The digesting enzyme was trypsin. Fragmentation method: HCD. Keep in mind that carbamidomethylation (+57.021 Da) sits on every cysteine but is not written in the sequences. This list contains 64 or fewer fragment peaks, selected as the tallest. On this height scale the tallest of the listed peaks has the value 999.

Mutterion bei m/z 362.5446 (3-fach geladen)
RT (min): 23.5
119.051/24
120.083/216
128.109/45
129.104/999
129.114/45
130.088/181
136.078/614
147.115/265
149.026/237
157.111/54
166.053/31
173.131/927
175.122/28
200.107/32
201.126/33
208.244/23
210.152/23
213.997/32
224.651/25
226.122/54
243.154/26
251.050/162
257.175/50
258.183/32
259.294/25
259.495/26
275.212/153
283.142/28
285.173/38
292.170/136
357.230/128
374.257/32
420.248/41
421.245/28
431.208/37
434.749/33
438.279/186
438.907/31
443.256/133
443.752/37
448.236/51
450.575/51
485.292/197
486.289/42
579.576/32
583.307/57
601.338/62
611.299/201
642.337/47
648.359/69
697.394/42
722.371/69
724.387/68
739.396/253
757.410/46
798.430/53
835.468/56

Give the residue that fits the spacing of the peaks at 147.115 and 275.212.
The step is 128.097; lysine (K) has residue mass 128.095 and matches it.

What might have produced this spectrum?
#1 SIRQYYKK (confident, 99%)

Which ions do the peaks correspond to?
147.115 [y1], 275.212 [y2], 438.279 [y3], 601.338 [y4], 443.256 [y6^2], 201.126 [b2], 357.230 [b3], 485.292 [b4], 648.359 [b5], 129.104 [y1-H2O], 130.088 [y1-NH3], 258.183 [y2-NH3], 421.245 [y3-NH3], 434.749 [y6-NH3^2], 173.131 [a2], 257.175 [int(RQ-CO)], 285.173 [int(RQ)], 292.170 [int(YK)], 448.236 [int(RQY)], 611.299 [int(RQYY)], 136.078 [immonium Y]

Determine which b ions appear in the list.
b2, b3, b4 and b5.